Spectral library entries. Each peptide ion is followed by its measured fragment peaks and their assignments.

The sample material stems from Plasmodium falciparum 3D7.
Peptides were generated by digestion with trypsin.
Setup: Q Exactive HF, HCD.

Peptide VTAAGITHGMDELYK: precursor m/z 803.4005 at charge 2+
'120.081': 200
'128.107': 390
'128.396': 140
'129.102': 699 (y1-H2O)
'129.666': 145
'130.087': 498 (y1-NH3)
'136.076': 993 (imm(Y))
'147.113': 706 (y1)
'149.449': 151
'158.845': 148
'169.097': 182
'173.092': 225 (internal TA)
'173.129': 566 (a2)
'183.112': 999 (b2-H2O)
'190.596': 150
'201.123': 385 (b2)
'235.876': 169
'239.113': 270 (internal TH)
'240.134': 176
'244.131': 311 (internal TAA)
'252.134': 191
'254.149': 931 (b3-H2O)
'270.146': 319
'272.161': 311 (b3)
'283.143': 166
'292.168': 198 (y2-H2O)
'301.149': 321 (internal TAAG)
'310.175': 735 (y2)
'343.200': 173 (b4)
'366.221': 183
'414.235': 147
'416.835': 151
'423.261': 212 (y3)
'433.142': 200 (internal GMDE)
'441.158': 188 (internal HGMD)
'452.252': 204
'516.283': 258
'522.275': 233
'542.200': 159
'552.303': 299 (y4)
'671.252': 217
'683.278': 336
'712.320': 187
'748.469': 294
'784.331': 285
'846.339': 226
'855.396': 794 (y7)
'992.453': 753 (y8)
'1054.501': 232 (b11)
'1093.489': 769 (y9)
'1183.551': 377 (b12)
'1263.599': 580 (y11)
'1268.628': 203 (a13)
'1296.626': 251 (b13)
'1334.630': 304 (y12)
'1405.686': 199 (y13)
'1406.639': 187
Match probability: 99%